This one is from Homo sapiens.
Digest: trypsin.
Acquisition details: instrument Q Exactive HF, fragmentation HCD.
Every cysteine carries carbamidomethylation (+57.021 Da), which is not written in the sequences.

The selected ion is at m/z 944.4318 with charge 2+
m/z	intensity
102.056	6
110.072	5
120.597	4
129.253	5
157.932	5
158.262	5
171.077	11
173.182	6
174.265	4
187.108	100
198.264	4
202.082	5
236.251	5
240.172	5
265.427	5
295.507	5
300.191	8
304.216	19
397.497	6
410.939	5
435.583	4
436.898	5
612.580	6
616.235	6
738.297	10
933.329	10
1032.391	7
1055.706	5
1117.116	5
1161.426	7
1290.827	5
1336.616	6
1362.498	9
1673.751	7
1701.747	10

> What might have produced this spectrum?
- DRDNDSDDVESNLLLPA, confident

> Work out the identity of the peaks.
187.108 [y2+], 300.191 [y3+], 616.235 [b5+], 933.329 [b8+], 1032.391 [b9+], 1161.426 [b10+], 1362.498 [b12+], 738.297 [b13++], 1701.747 [b15+], 1673.751 [a15+], 202.082 [internal SN], 102.056 [immonium E]

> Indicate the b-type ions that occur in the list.
b5, b8, b9, b10, b12, b13 and b15.

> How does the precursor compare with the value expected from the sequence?
The calculated m/z is 944.4320, so the error is -0.2 ppm.